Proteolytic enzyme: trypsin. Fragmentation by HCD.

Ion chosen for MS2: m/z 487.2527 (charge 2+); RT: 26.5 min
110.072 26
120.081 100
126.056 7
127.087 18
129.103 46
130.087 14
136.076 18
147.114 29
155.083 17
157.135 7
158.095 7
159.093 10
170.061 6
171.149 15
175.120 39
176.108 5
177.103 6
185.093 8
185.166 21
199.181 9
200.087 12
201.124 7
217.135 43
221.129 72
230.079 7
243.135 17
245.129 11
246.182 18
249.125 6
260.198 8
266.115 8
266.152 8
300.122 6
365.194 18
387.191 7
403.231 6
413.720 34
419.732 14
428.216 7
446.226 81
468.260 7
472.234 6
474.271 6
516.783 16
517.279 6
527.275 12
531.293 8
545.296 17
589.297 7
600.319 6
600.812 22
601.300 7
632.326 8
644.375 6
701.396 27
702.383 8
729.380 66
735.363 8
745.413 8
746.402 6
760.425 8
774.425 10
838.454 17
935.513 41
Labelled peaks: 147.114 -> y1, 446.226 -> y4, 545.296 -> y5, 632.326 -> y6, 729.380 -> y7, 365.194 -> y7^2, 413.720 -> y8^2, 245.129 -> b2, 129.103 -> y1-H2O, 130.087 -> y1-NH3, 428.216 -> y4-H2O, 217.135 -> a2, 300.122 -> int PSD, 120.081 -> imm. F
Proposed sequence: FPPSVPSDK - confident
PTMs: none
Theoretical neutral mass: 972.4916 Da
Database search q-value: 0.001
Order taken from the database: P6-D8